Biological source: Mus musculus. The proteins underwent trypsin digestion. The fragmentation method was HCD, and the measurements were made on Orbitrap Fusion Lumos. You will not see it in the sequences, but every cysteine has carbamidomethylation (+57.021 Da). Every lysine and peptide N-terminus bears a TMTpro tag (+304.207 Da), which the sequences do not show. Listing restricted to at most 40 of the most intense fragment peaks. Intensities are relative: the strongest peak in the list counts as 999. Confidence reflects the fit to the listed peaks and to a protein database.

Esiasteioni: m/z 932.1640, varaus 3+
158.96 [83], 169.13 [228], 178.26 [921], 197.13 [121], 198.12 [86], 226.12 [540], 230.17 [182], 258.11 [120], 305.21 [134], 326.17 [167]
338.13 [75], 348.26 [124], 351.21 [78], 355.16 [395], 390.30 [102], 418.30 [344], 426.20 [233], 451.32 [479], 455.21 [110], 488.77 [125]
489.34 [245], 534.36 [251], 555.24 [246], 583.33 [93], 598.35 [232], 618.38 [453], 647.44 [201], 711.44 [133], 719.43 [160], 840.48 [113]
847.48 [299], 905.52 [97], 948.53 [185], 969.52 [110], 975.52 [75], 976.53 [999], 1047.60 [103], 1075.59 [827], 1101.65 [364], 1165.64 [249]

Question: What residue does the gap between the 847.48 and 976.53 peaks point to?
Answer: The gap equals 129.05 and corresponds to glutamate (E), which has a residue mass of 129.04.

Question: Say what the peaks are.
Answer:
169.13 internal VP-CO
197.13 internal VP
198.12 internal PQ-CO
226.12 internal PQ
258.11 internal QE
305.21 cleaved tag
326.17 internal EVP
355.16 internal PQE
390.30 a1
418.30 b1
426.20 internal PQEA
451.32 y1
455.21 internal EPVE
489.34 b2
534.36 y2-CH4SO
555.24 internal PQEAE
583.33 y7^2
598.35 y2
618.38 b3
647.44 y3-CH4SO
711.44 y3
719.43 b4
840.48 y4
847.48 b5
905.52 y5-CH4SO
948.53 a6
969.52 y5
976.53 b6
1047.60 a7
1075.59 b7
1101.65 y7-CH4SO
1165.64 y7

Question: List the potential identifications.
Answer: LAETQEVPQEAEPVEELM(ox)K (99%)

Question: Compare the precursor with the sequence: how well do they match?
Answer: Using the theoretical m/z of 932.1607, one obtains an error of +3.5 ppm.

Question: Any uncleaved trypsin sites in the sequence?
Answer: The peptide contains none.